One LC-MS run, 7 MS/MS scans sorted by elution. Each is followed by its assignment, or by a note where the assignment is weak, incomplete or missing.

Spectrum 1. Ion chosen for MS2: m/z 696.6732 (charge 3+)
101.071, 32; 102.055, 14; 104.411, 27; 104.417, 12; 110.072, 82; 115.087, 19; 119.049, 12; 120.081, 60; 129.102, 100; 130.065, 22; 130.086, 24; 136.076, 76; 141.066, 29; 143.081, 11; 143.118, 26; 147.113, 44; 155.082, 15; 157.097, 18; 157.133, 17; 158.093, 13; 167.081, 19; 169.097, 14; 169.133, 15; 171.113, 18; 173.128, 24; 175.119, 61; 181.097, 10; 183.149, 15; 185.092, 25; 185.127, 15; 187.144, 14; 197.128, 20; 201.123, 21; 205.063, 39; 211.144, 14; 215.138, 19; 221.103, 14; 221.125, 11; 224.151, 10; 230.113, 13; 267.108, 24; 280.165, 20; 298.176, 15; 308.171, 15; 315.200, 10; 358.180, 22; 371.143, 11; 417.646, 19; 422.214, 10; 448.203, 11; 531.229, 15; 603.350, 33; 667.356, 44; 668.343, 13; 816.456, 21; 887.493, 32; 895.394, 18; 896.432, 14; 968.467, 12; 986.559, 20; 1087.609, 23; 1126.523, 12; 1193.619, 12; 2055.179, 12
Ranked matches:
  LGHNEQDTPSLTQPLM[Oxidation]YK	90%
Molecular formula: C90H142N24O31S | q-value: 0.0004
Annotated peaks:
101.071, 32 Q immonium; 102.055, 14 E immonium; 104.411, 27 ?; 104.417, 12 ?; 110.072, 82 H immonium; 115.087, 19 ?; 119.049, 12 ?; 120.081, 60 ?; 129.102, 100 y1-H2O+; 130.065, 22 ?; 130.086, 24 y1-NH3+; 136.076, 76 Y immonium; 141.066, 29 ?; 143.081, 11 ?; 143.118, 26 a2+; 147.113, 44 y1+; 155.082, 15 ?; 157.097, 18 ?; 157.133, 17 ?; 158.093, 13 ?; 167.081, 19 ?; 169.097, 14 ?; 169.133, 15 ?; 171.113, 18 b2+; 173.128, 24 ?; 175.119, 61 ?; 181.097, 10 ?; 183.149, 15 ?; 185.092, 25 ?; 185.127, 15 ?; 187.144, 14 ?; 197.128, 20 ?; 201.123, 21 ?; 205.063, 39 ?; 211.144, 14 ?; 215.138, 19 ?; 221.103, 14 ?; 221.125, 11 ?; 224.151, 10 ?; 230.113, 13 ?; 267.108, 24 ?; 280.165, 20 int(PSL-H2O); 298.176, 15 int(PSL); 308.171, 15 b3+; 315.200, 10 ?; 358.180, 22 int(PLM[Oxidation]); 371.143, 11 ?; 417.646, 19 ?; 422.214, 10 b4+; 448.203, 11 b8++; 531.229, 15 b10-H2O++; 603.350, 33 y5-CH4SO+; 667.356, 44 y5+; 668.343, 13 ?; 816.456, 21 ?; 887.493, 32 ?; 895.394, 18 b8+; 896.432, 14 ?; 968.467, 12 ?; 986.559, 20 ?; 1087.609, 23 ?; 1126.523, 12 ?; 1193.619, 12 y10+; 2055.179, 12 ?

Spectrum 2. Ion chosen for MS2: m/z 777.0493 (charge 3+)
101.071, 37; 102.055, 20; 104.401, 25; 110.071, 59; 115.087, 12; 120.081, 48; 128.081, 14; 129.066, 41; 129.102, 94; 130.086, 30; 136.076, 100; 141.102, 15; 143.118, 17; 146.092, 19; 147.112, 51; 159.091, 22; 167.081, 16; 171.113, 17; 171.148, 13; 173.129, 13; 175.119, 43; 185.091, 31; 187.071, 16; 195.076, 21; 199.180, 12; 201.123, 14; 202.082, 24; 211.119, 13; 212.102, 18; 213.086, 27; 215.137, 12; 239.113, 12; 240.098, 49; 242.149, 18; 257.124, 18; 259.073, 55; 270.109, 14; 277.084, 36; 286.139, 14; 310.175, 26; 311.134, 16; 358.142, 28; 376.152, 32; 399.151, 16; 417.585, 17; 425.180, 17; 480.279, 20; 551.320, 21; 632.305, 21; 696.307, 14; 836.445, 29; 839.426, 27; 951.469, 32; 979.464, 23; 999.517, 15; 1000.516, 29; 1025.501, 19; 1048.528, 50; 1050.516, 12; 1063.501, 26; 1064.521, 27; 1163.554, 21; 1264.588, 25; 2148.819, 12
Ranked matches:
  QQADGGRPSVVADPDGEVAGLYK	90%
Molecular formula: C99H157N29O36 | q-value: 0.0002
Annotated peaks:
101.071, 37 a1+; 102.055, 20 E immonium; 104.401, 25 ?; 110.071, 59 ?; 115.087, 12 ?; 120.081, 48 ?; 128.081, 14 ?; 129.066, 41 ?; 129.102, 94 y1-H2O+; 130.086, 30 y1-NH3+; 136.076, 100 Y immonium; 141.102, 15 ?; 143.118, 17 ?; 146.092, 19 ?; 147.112, 51 y1+; 159.091, 22 ?; 167.081, 16 ?; 171.113, 17 ?; 171.148, 13 ?; 173.129, 13 ?; 175.119, 43 ?; 185.091, 31 ?; 187.071, 16 ?; 195.076, 21 ?; 199.180, 12 ?; 201.123, 14 ?; 202.082, 24 ?; 211.119, 13 ?; 212.102, 18 ?; 213.086, 27 ?; 215.137, 12 ?; 239.113, 12 b2-H2O+; 240.098, 49 b2-NH3+; 242.149, 18 int(AGL); 257.124, 18 b2+; 259.073, 55 ?; 270.109, 14 int(PDG); 277.084, 36 ?; 286.139, 14 int(VAD); 310.175, 26 y2+; 311.134, 16 b3-NH3+; 358.142, 28 ?; 376.152, 32 ?; 399.151, 16 int(ADPD); 417.585, 17 ?; 425.180, 17 b4-H2O+; 480.279, 20 y4+; 551.320, 21 y5+; 632.305, 21 b13-H2O++; 696.307, 14 b7-NH3+; 836.445, 29 y8+; 839.426, 27 ?; 951.469, 32 y9+; 979.464, 23 b10-NH3+; 999.517, 15 ?; 1000.516, 29 ?; 1025.501, 19 ?; 1048.528, 50 y10+; 1050.516, 12 ?; 1063.501, 26 ?; 1064.521, 27 ?; 1163.554, 21 y11+; 1264.588, 25 b13-NH3+; 2148.819, 12 ?

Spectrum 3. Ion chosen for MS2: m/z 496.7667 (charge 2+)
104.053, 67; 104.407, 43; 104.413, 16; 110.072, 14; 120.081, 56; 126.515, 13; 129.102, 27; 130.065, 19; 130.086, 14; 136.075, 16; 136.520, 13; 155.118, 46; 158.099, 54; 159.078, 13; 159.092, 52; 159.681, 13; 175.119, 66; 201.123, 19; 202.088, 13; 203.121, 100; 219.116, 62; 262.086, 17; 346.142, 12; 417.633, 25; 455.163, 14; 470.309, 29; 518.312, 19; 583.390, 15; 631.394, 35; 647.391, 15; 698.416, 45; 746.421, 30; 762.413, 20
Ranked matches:
  MVDIVM[Oxidation]IR	50%
  M[Oxidation]VDIVMIR	40%
Same sequence; the site is what is uncertain.
Annotated peaks (best match):
104.053, 67 M immonium; 104.407, 43 ?; 104.413, 16 ?; 110.072, 14 ?; 120.081, 56 ?; 126.515, 13 ?; 129.102, 27 ?; 130.065, 19 ?; 130.086, 14 ?; 136.075, 16 ?; 136.520, 13 ?; 155.118, 46 ?; 158.099, 54 ?; 159.078, 13 ?; 159.092, 52 ?; 159.681, 13 ?; 175.119, 66 y1+; 201.123, 19 ?; 202.088, 13 ?; 203.121, 100 a2+; 219.116, 62 ?; 262.086, 17 ?; 346.142, 12 b3+; 417.633, 25 ?; 455.163, 14 ?; 470.309, 29 y4-CH4SO+; 518.312, 19 ?; 583.390, 15 y5-CH4SO+; 631.394, 35 ?; 647.391, 15 y5+; 698.416, 45 y6-CH4SO+; 746.421, 30 ?; 762.413, 20 y6+

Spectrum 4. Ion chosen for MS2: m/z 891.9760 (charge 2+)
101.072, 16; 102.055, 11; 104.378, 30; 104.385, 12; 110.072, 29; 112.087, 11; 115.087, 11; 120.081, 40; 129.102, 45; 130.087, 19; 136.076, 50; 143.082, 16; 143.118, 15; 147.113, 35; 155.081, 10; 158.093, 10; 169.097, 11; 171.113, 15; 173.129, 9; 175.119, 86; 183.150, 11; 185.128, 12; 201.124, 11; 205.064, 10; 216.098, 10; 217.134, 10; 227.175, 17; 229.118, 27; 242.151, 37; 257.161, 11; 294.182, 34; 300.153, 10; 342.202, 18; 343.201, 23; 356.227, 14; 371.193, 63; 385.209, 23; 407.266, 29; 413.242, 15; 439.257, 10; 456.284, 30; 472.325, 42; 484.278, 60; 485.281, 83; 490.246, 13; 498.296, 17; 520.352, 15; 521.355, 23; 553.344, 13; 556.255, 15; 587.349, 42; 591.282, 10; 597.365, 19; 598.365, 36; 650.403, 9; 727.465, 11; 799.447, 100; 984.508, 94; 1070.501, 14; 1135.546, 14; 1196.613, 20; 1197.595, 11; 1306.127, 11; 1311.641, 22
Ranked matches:
  LLPFRGDPNADDVVVR	90%
Molecular formula: C79H127N23O24 | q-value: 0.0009
Annotated peaks:
101.072, 16 ?; 102.055, 11 ?; 104.378, 30 ?; 104.385, 12 ?; 110.072, 29 ?; 112.087, 11 R-NH3 immonium; 115.087, 11 ?; 120.081, 40 F immonium; 129.102, 45 ?; 130.087, 19 ?; 136.076, 50 ?; 143.082, 16 ?; 143.118, 15 ?; 147.113, 35 ?; 155.081, 10 ?; 158.093, 10 y1-NH3+; 169.097, 11 ?; 171.113, 15 ?; 173.129, 9 ?; 175.119, 86 y1+; 183.150, 11 ?; 185.128, 12 ?; 201.124, 11 ?; 205.064, 10 ?; 216.098, 10 ?; 217.134, 10 ?; 227.175, 17 b2+; 229.118, 27 ?; 242.151, 37 ?; 257.161, 11 y2-NH3+; 294.182, 34 ?; 300.153, 10 ?; 342.202, 18 ?; 343.201, 23 ?; 356.227, 14 y3-NH3+; 371.193, 63 ?; 385.209, 23 ?; 407.266, 29 ?; 413.242, 15 int(DVVV); 439.257, 10 ?; 456.284, 30 ?; 472.325, 42 y4+; 484.278, 60 ?; 485.281, 83 ?; 490.246, 13 ?; 498.296, 17 ?; 520.352, 15 ?; 521.355, 23 ?; 553.344, 13 ?; 556.255, 15 ?; 587.349, 42 y5+; 591.282, 10 ?; 597.365, 19 ?; 598.365, 36 ?; 650.403, 9 ?; 727.465, 11 ?; 799.447, 100 b7+; 984.508, 94 y9+; 1070.501, 14 ?; 1135.546, 14 ?; 1196.613, 20 b11+; 1197.595, 11 ?; 1306.127, 11 ?; 1311.641, 22 b12+

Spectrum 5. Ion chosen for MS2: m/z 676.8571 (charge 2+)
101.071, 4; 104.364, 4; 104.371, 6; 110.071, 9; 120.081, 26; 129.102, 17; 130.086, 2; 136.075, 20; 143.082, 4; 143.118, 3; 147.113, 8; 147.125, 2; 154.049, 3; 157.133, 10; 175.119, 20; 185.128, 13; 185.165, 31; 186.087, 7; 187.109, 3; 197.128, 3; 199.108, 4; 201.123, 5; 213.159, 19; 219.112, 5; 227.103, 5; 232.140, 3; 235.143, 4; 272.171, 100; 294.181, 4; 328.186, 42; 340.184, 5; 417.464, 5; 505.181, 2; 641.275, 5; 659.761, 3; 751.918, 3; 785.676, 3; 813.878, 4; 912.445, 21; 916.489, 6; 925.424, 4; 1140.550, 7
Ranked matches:
  VIDLPELADDPR	90%
Molecular formula: C59H97N15O21 | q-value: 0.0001
Annotated peaks:
101.071, 4 ?; 104.364, 4 ?; 104.371, 6 ?; 110.071, 9 ?; 120.081, 26 ?; 129.102, 17 ?; 130.086, 2 ?; 136.075, 20 ?; 143.082, 4 ?; 143.118, 3 ?; 147.113, 8 ?; 147.125, 2 ?; 154.049, 3 ?; 157.133, 10 int(LA-CO); 175.119, 20 y1+; 185.128, 13 int(LA); 185.165, 31 a2+; 186.087, 7 ?; 187.109, 3 ?; 197.128, 3 ?; 199.108, 4 int(PE-CO); 201.123, 5 ?; 213.159, 19 b2+; 219.112, 5 ?; 227.103, 5 int(PE); 232.140, 3 ?; 235.143, 4 ?; 272.171, 100 y2+; 294.181, 4 ?; 328.186, 42 b3+; 340.184, 5 int(LPE); 417.464, 5 ?; 505.181, 2 ?; 641.275, 5 int(PELADD); 659.761, 3 ?; 751.918, 3 ?; 785.676, 3 ?; 813.878, 4 ?; 912.445, 21 y8+; 916.489, 6 ?; 925.424, 4 ?; 1140.550, 7 y10+

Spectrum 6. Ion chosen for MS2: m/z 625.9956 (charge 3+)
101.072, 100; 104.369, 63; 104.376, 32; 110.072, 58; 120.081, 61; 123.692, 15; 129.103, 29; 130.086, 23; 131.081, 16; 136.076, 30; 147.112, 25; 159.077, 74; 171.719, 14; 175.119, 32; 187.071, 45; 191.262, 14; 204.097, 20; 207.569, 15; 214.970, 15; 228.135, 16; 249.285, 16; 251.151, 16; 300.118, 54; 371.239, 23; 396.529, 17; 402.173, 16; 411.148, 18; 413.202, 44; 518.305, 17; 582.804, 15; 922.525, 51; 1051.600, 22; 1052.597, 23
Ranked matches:
  DAQPSDLVQPGHIFPVR	90%
Molecular formula: C84H130N24O25 | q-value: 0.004
Annotated peaks:
101.072, 100 Q immonium; 104.369, 63 ?; 104.376, 32 ?; 110.072, 58 H immonium; 120.081, 61 F immonium; 123.692, 15 ?; 129.103, 29 ?; 130.086, 23 ?; 131.081, 16 ?; 136.076, 30 ?; 147.112, 25 ?; 159.077, 74 a2+; 171.719, 14 ?; 175.119, 32 y1+; 187.071, 45 b2+; 191.262, 14 ?; 204.097, 20 ?; 207.569, 15 ?; 214.970, 15 ?; 228.135, 16 ?; 249.285, 16 ?; 251.151, 16 ?; 300.118, 54 int(PSD); 371.239, 23 y3+; 396.529, 17 ?; 402.173, 16 ?; 411.148, 18 ?; 413.202, 44 int(PSDL); 518.305, 17 y4+; 582.804, 15 ?; 922.525, 51 y8+; 1051.600, 22 ?; 1052.597, 23 ?

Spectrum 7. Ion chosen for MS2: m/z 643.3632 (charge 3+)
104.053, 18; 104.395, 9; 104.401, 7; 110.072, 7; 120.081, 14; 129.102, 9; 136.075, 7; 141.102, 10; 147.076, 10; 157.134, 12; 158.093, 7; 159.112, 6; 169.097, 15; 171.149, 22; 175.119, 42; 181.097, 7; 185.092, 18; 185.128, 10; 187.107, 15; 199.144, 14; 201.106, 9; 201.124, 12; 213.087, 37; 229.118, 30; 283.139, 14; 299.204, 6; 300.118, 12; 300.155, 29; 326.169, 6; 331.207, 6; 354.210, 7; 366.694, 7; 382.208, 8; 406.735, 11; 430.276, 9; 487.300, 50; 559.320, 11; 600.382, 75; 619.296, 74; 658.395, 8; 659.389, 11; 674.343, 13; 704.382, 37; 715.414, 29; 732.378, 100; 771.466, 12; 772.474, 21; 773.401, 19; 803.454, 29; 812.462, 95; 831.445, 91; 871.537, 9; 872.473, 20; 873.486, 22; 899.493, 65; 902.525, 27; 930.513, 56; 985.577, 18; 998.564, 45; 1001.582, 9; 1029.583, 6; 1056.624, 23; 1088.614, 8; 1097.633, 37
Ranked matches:
  RNFSNLVVVSPDIGGVVR	99%
Molecular formula: C85H142N26O25 | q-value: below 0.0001
Annotated peaks:
104.053, 18 ?; 104.395, 9 ?; 104.401, 7 ?; 110.072, 7 ?; 120.081, 14 F immonium; 129.102, 9 ?; 136.075, 7 ?; 141.102, 10 ?; 147.076, 10 ?; 157.134, 12 ?; 158.093, 7 y1-NH3+; 159.112, 6 int(VS-CO); 169.097, 15 int(VS-H2O); 171.149, 22 int(VV-CO); 175.119, 42 y1+; 181.097, 7 ?; 185.092, 18 int(SP); 185.128, 10 ?; 187.107, 15 int(VS); 199.144, 14 int(VV); 201.106, 9 ?; 201.124, 12 ?; 213.087, 37 int(PD); 229.118, 30 ?; 283.139, 14 ?; 299.204, 6 ?; 300.118, 12 int(SPD); 300.155, 29 ?; 326.169, 6 int(PDI); 331.207, 6 ?; 354.210, 7 ?; 366.694, 7 b6++; 382.208, 8 ?; 406.735, 11 y8++; 430.276, 9 y4+; 487.300, 50 y5+; 559.320, 11 ?; 600.382, 75 y6+; 619.296, 74 b5+; 658.395, 8 ?; 659.389, 11 ?; 674.343, 13 ?; 704.382, 37 a6+; 715.414, 29 y7+; 732.378, 100 b6+; 771.466, 12 ?; 772.474, 21 ?; 773.401, 19 ?; 803.454, 29 a7+; 812.462, 95 y8+; 831.445, 91 b7+; 871.537, 9 ?; 872.473, 20 ?; 873.486, 22 ?; 899.493, 65 y9+; 902.525, 27 a8+; 930.513, 56 b8+; 985.577, 18 ?; 998.564, 45 y10+; 1001.582, 9 a9+; 1029.583, 6 b9+; 1056.624, 23 ?; 1088.614, 8 ?; 1097.633, 37 y11+
Probably co-isolated: LDAIVVDEVVGR (2+), giving b2+ 229.118, b3+ 300.155, y3+ 331.207, y5+ 559.320, y6+ 674.343

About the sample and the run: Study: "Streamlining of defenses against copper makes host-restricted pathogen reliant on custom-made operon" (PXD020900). organism=Bordetella bronchiseptica. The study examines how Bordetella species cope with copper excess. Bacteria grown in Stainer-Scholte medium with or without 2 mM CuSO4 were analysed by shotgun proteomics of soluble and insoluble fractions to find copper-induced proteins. French press lysis; ultracentrifugation into soluble and insoluble fractions; short SDS-PAGE stacking, one gel slice per sample, in-gel trypsin digestion; nanoLC C18 500 mm, 170 min gradient; Q Exactive HCD top-15 DDA. Sample conditions: material: cells; medium: Stainer-Scholte medium. Peptides were generated by digestion with trypsin. The data come from Q Exactive.